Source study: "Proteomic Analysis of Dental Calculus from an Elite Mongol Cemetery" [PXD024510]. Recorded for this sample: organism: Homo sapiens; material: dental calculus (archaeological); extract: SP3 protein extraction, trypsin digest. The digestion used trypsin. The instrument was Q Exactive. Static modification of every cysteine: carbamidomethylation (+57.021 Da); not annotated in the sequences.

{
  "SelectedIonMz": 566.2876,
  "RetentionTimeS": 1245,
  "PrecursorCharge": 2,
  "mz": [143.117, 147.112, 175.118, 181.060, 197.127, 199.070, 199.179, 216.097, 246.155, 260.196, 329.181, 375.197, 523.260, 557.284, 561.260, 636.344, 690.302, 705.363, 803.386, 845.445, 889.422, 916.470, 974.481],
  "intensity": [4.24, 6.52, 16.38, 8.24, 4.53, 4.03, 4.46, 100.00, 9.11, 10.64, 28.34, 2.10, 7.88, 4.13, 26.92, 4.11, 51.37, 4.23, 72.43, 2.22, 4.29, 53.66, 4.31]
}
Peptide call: SQILEGEEAR, 0.99
Elemental formula: C46H78N14O19; Theoretical neutral mass: 1130.5568 Da; Error: +3.4 ppm; Matched intensity: 85%; Backbone bonds with an ion: 7 of 9; Precursor neutral mass: 1130.561 Da
Fragment assignments: y1 at 175.118; y2 at 246.155; y3 at 375.197; y5 at 561.260; y6 at 690.302; y7 at 803.386; y8 at 916.470; b2 at 216.097; b3 at 329.181; b2-NH3 at 199.070; parent-H2O++ at 557.284